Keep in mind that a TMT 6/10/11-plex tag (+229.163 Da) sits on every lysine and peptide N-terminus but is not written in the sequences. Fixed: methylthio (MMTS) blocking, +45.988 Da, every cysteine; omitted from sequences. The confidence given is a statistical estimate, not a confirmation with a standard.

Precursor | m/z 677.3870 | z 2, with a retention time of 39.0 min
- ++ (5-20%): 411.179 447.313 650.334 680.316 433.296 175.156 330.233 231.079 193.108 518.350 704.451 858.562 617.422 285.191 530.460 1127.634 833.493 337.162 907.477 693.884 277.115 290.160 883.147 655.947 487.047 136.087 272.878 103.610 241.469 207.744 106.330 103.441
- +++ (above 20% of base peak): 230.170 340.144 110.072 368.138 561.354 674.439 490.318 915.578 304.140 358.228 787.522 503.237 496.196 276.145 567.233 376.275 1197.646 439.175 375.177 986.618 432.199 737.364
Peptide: QYESVAAK
Match confidence: probable, 90%
Modifications: only the fixed ones
Calculated mass: 1352.7706 Da
Intensity explained: 21%
Order taken from the database: none
Ion assignments: intact tag at 230.170 | a1 at 330.233 | b1 at 358.228 | y1 at 376.275 | y2 at 447.313 | y3 at 518.350 | y4 at 617.422 | b3 at 650.334 | y5 at 704.451 | b4 at 737.364 | y6 at 833.493 | b6 at 907.477

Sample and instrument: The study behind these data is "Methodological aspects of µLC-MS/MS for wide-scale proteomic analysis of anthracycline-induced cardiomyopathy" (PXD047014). The analysed material came from Oryctolagus cuniculus. Sample details: strain: New Zealand White; material: left ventricular myocardium; tmt channels: daunorubicin-treated and saline control, 3 animals each. Protease used: trypsin. Spectra were acquired by HCD fragmentation; the instrument was Q Exactive.